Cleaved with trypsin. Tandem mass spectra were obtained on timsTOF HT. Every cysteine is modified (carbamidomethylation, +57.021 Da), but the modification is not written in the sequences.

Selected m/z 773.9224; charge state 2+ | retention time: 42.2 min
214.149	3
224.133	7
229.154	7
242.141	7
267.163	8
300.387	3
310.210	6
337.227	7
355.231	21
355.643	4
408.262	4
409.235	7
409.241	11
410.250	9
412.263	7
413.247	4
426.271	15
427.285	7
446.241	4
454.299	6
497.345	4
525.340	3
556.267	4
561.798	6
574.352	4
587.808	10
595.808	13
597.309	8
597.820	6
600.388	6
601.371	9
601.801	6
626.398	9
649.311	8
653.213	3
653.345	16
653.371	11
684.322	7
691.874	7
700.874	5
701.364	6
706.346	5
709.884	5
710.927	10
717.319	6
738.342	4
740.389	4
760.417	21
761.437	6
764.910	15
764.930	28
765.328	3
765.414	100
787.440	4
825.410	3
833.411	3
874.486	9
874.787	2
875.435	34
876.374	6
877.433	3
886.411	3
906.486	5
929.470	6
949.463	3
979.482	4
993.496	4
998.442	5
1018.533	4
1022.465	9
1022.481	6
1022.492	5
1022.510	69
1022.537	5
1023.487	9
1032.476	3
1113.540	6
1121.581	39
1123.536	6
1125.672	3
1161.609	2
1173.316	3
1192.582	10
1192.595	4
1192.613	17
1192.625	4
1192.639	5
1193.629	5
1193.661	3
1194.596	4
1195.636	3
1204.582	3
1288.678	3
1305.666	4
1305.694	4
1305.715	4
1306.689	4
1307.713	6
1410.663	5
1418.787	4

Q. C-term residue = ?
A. Lysine (K)

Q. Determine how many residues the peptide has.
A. 13 residues long.

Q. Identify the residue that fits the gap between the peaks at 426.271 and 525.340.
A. The gap comes to 99.069. The residue that fits is valine (V), residue mass 99.068.

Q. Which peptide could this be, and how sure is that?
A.
* QIIAVFDCSRPIK (0.99)

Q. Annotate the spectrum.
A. y(5) = 600.39, y(6) = 760.42, y(7) = 875.44, y(8) = 1022.51, y(9) = 1121.58, y(10) = 1192.61, y(11) = 1305.69, y(11)^2+ = 653.35, y(12) = 1418.79, y(12)^2+ = 709.88, b(3) = 355.23, b(4) = 426.27, b(5) = 525.34, b(7) = 787.44, b(10)^2+ = 595.81, b(12)^2+ = 700.87, y(10)-18^2+ = 587.81, y(11)-17 = 1288.68, b(3)-18 = 337.23, b(4)-18 = 408.26, b(4)-17 = 409.24, b(8)-18 = 929.47, b(12)-18^2+ = 691.87, a(5) = 497.35, prec-18^2+ = 764.91, prec-17^2+ = 765.41, y(11) isotope = 1306.69

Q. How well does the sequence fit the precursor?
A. We calculate m/z 773.9241, so the error is -2.3 ppm.

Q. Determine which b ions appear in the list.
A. b3, b4, b5, b7, b10 and b12.

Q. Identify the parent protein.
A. G domain-containing protein (NEF87_004039, A0ABY6HW61), residues 107 to 119.